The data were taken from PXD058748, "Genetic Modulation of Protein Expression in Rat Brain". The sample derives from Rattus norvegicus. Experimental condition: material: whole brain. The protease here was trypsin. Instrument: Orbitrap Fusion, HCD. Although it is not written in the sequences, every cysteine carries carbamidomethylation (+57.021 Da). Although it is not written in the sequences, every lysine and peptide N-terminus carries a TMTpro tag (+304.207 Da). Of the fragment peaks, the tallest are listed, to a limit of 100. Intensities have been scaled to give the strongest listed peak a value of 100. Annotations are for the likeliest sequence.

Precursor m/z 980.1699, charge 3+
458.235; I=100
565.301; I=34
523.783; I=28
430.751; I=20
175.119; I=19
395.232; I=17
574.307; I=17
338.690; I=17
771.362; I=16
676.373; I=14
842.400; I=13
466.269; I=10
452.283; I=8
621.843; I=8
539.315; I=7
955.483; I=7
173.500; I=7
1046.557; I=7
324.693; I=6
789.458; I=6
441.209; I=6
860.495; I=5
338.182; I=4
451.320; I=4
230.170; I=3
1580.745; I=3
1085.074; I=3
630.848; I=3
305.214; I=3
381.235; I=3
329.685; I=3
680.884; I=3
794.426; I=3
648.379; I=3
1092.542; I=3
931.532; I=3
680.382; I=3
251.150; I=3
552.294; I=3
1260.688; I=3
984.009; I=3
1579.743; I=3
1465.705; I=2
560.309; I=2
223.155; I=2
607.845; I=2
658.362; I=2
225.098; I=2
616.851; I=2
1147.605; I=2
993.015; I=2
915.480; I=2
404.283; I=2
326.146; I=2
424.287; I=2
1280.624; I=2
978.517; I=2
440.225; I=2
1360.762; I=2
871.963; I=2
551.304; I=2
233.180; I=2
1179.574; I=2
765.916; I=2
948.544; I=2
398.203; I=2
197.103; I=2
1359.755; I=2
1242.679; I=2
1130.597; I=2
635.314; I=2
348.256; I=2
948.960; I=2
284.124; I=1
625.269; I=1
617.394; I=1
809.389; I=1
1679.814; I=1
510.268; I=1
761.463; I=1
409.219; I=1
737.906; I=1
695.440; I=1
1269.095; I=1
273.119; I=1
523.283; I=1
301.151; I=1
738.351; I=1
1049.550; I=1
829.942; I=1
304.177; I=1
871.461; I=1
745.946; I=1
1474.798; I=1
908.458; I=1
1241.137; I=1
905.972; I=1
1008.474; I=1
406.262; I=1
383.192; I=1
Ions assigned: y1 +R at 175.119; y4 +PAD at 458.235; y7 +PTD at 771.362; y8 +A at 842.400; y9 +L at 955.483; y10 +H at 1092.542; y11 +S at 1179.574; y12 +T at 1280.624; y15 +GGA at 1465.705; y16 +N at 1579.743; b1 +F at 452.283; b2 +S at 539.315; b3 +H at 676.373; b3++ at 338.690; b4 +L at 789.458; b4++ at 395.232; b5 +A at 860.495; b5++ at 430.751; b6 +A at 931.532; b6++ at 466.269; b7 +D at 1046.557; b7++ at 523.783; b8 +T at 1147.605; b8++ at 574.307; b9 +I at 1260.688; b9++ at 630.848; b10 +V at 1359.755; b10++ at 680.382; b12++ +NG at 765.916; b13++ +G at 794.426; b14++ +A at 829.942; b22++ at 1241.137; y2-NH3 at 273.119; y4-H2O at 440.225; y4-NH3 at 441.209; b3-H2O at 658.362; b3-H2O++ at 329.685; b8-H2O++ at 565.301; b9-H2O at 1242.679; b9-H2O++ at 621.843; b15-H2O++ at 871.461; b17-NH3++ at 984.009; a1 at 424.287; a3 at 648.379; a4 at 761.463; internal-SH-CO at 197.103; internal-HL-CO at 223.155; internal-SH at 225.098; internal-HL at 251.150; internal-DPA at 284.124; internal-TSH at 326.146; internal-SHL at 338.182; internal-SHLA at 409.219; cleaved tag at 305.214; b10++ iso1 at 680.884; b15-H2O++ iso1 at 871.963; b10 iso1 at 1360.762; y16 iso1 at 1580.745
Leading candidate: FSHLAADTIVNGGATSHLAPTDPADR (0.99)
Error: -0.9 ppm | Bond coverage: 21 of 25 | Neutral mass: 2937.488 Da